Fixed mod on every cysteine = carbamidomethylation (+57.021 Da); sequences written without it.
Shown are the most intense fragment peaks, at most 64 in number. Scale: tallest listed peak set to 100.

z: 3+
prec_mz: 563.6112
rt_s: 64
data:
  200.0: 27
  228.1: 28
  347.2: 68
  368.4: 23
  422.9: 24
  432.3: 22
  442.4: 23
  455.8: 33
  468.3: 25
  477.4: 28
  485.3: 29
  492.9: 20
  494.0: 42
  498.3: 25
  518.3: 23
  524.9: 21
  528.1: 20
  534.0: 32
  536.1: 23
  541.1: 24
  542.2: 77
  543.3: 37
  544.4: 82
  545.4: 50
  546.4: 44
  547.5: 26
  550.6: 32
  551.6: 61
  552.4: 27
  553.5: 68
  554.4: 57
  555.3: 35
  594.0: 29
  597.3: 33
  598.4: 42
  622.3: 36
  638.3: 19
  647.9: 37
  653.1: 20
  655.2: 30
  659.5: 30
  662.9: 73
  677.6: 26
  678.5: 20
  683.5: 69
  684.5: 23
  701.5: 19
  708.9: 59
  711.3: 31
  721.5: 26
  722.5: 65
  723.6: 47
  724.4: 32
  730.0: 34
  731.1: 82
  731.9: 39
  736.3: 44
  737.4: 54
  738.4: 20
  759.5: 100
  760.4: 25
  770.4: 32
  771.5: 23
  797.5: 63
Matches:
1. NLGVNVNLENQEW[+31.9898]K (probable, 90%)
Elemental formula: C72H113N21O26
Theoretical neutral mass: 1687.8166 Da
Precursor mass error: -2.8 ppm
Bonds covered: 8 of 13
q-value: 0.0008
Labelled peaks: 662.9 b12++ | 347.2 y2-H2O or b7-H2O++ | 736.3 y5 | 494.0 y3 | 598.4 b11++ | 622.3 y4 | 597.3 b6 | 711.3 b7 | 477.4 b9++ | 228.1 b2 | 468.3 b9-H2O++ | 498.3 b5

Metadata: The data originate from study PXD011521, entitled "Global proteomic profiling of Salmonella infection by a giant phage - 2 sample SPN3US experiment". Cleaved with trypsin. Data acquired on LTQ Orbitrap Velos. MS2 resolution: low (0.5 m/z tolerance).